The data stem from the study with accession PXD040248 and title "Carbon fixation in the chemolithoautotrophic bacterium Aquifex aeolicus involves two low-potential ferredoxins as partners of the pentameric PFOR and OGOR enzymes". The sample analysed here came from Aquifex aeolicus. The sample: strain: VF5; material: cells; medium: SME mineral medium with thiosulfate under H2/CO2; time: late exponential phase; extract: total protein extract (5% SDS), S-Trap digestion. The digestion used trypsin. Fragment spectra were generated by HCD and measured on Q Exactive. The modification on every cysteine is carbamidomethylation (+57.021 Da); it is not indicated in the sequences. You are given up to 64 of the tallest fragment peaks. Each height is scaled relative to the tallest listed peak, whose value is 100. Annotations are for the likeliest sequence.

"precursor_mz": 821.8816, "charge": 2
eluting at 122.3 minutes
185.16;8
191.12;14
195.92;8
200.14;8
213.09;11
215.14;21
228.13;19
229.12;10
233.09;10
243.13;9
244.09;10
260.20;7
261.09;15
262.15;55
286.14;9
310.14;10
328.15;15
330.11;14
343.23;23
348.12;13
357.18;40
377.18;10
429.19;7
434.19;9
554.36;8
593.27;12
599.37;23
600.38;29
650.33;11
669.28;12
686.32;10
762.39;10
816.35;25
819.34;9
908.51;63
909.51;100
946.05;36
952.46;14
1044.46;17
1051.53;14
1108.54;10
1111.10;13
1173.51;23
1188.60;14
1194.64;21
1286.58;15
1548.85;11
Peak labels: 200.14 (a2+) | 228.13 (b2+) | 262.15 (y2+) | 357.18 (b3+) | 377.18 (y3+) | 669.28 (y5+) | 816.35 (y6+) | 1044.46 (y8+) | 1173.51 (y9+) | 1286.58 (y10+)
Shortlist:
#1 INEIEEVFYEN[+0.9840]SR (confidence 0.99)
Modified residues: deamidation on N11
Chemical formula: C72H107N17O27
Theoretical neutral mass: 1641.7522 Da
Error: -2.2 ppm
Matched intensity: 26%
Backbone bonds with an ion: 8 of 12
Protein: Tryptophan--tRNA ligase (trpS, O67115)
Residues: 363-375
Protein's organism: Aquifex aeolicus
Neutral mass: 1641.749 Da